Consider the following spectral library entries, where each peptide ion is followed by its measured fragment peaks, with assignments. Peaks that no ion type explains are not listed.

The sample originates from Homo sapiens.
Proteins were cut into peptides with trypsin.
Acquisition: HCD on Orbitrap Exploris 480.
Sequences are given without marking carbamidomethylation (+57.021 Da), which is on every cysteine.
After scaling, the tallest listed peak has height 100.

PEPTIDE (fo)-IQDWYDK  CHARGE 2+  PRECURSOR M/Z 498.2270
{"mz": 114.0912, "int": 100.00} a1
{"mz": 129.1021, "int": 46.02} y1-H2O
{"mz": 130.0860, "int": 35.55} y1-NH3
{"mz": 136.0755, "int": 38.62} Imm-Y
{"mz": 142.0860, "int": 33.47} b1
{"mz": 147.1126, "int": 58.45} y1
{"mz": 159.0919, "int": 47.00} Imm-W
{"mz": 242.1512, "int": 8.04} a2
{"mz": 244.0931, "int": 8.29} int. QD
{"mz": 244.1298, "int": 7.53} y2-H2O
{"mz": 245.1125, "int": 4.97} y2-NH3
{"mz": 252.1343, "int": 16.19} b2-H2O
{"mz": 262.1392, "int": 73.49} y2
{"mz": 270.1446, "int": 22.62} b2
{"mz": 274.1181, "int": 18.74} int. DW-CO
{"mz": 297.6319, "int": 5.90} y4-NH3(2+)
{"mz": 302.1133, "int": 24.69} int. DW
{"mz": 367.1621, "int": 14.07} b3-H2O
{"mz": 385.1711, "int": 13.44} b3
{"mz": 418.6826, "int": 13.71} y6-H2O(2+)
{"mz": 419.1753, "int": 5.12} y6-NH3(2+)
{"mz": 425.2025, "int": 62.94} y3
{"mz": 465.1739, "int": 6.49} int. DWY
{"mz": 489.2211, "int": 10.51} parent-H2O(2+)
{"mz": 553.2389, "int": 5.69} b4-H2O
{"mz": 611.2789, "int": 33.52} y4
{"mz": 709.2842, "int": 4.30} y5-NH3
{"mz": 726.3084, "int": 53.37} y5
{"mz": 837.3455, "int": 24.77} y6-NH3
{"mz": 854.3734, "int": 5.80} y6
P(correct): 0.90